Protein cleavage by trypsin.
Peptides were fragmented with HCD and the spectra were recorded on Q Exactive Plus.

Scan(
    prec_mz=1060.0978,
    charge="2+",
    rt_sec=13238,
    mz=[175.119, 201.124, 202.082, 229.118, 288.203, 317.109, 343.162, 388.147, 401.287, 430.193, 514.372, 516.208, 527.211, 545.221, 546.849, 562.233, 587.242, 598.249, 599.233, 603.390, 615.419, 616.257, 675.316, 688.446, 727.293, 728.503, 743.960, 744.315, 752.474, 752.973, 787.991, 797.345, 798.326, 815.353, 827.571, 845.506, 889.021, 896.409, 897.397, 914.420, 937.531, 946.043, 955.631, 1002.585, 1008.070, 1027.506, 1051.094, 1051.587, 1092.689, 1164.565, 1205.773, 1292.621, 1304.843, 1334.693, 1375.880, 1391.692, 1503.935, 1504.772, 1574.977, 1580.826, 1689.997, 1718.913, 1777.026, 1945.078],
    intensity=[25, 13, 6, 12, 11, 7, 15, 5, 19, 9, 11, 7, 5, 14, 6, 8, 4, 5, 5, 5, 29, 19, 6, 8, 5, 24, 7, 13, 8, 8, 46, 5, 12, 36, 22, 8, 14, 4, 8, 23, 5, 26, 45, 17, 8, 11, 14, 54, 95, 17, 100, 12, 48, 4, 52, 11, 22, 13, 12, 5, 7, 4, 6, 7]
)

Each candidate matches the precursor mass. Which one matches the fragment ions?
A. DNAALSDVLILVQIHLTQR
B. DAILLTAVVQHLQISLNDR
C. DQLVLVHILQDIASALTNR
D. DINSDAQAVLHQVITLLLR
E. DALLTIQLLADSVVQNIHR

Candidate D: DINSDAQAVLHQVITLLLR.

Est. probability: 0.99
Assignments: 1205.773 -> y10; 1092.689 -> y9; 1051.587 -> p-NH3²⁺; 1375.880 -> y12; 1304.843 -> y11; 787.991 -> y14²⁺; 955.631 -> y8; 815.353 -> b8; 615.419 -> y5; 946.043 -> y17²⁺; 175.119 -> y1; 728.503 -> y6; 914.420 -> b9; 827.571 -> y7; 1503.935 -> y13; 616.257 -> b6; 401.287 -> y3; 1164.565 -> b11; 1002.585 -> y18²⁺; 343.162 -> b3; 1051.094 -> p-H2O²⁺; 545.221 -> b5; 889.021 -> y16²⁺; 201.124 -> a2; 1504.772 -> b14; 744.315 -> b7; 798.326 -> b8-NH3; 1292.621 -> b12; 1574.977 -> y14; 229.118 -> b2; 288.203 -> y2; 514.372 -> y4; 1027.506 -> b10; 1391.692 -> b13; 430.193 -> b4; 845.506 -> y15²⁺; 752.973 -> y13²⁺+i; 897.397 -> b9-NH3; 752.474 -> y13²⁺; 688.446 -> y12²⁺; 317.109 -> internal NSD; 1945.078 -> b18; 1689.997 -> y15; 743.960 -> y13-NH3²⁺; 202.082 -> internal NS; 1777.026 -> y16; 546.849 -> y9²⁺; 527.211 -> b5-H2O; 937.531 -> y17-NH3²⁺; 598.249 -> b6-H2O; 727.293 -> b7-NH3; 599.233 -> b6-NH3; 797.345 -> b8-H2O; 388.147 -> internal NSDA; 603.390 -> y10²⁺; 896.409 -> b9-H2O; 1718.913 -> b16